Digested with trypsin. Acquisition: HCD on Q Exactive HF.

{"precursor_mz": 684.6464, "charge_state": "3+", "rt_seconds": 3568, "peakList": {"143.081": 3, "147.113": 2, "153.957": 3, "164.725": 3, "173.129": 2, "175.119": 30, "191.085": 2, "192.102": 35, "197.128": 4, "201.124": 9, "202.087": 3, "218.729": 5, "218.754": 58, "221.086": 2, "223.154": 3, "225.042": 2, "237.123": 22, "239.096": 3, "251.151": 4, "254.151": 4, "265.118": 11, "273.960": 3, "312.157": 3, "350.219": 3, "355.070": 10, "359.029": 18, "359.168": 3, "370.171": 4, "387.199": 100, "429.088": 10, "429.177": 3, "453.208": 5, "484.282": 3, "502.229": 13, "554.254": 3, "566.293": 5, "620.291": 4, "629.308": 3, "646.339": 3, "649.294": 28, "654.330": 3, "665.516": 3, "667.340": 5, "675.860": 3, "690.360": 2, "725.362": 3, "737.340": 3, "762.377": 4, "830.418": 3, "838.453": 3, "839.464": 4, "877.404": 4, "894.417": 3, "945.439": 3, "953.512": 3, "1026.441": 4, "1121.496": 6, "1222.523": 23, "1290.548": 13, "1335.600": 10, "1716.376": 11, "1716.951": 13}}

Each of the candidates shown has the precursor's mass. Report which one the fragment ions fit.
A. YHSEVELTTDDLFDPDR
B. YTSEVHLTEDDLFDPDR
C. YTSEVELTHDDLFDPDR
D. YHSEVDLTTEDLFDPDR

Answer: B
Matched b and y fragment ions: 7 for A, 13 for B, 9 for C and 9 for D.

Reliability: 0.99
Annotation:
- 175.119: y1
- 387.199: y3
- 502.229: y4
- 649.294: y5
- 762.377: y6
- 877.404: y7
- 1222.523: y10
- 1335.600: y11
- 894.417: y15^2
- 265.118: b2
- 359.168: b6^2
- 830.418: b7
- 1290.548: b11
- 370.171: y3-NH3
- 237.123: a2
- 223.154: int(HL-CO)
- 251.151: int(HL)
- 350.219: int(VHL)
- 453.208: int(SEVH)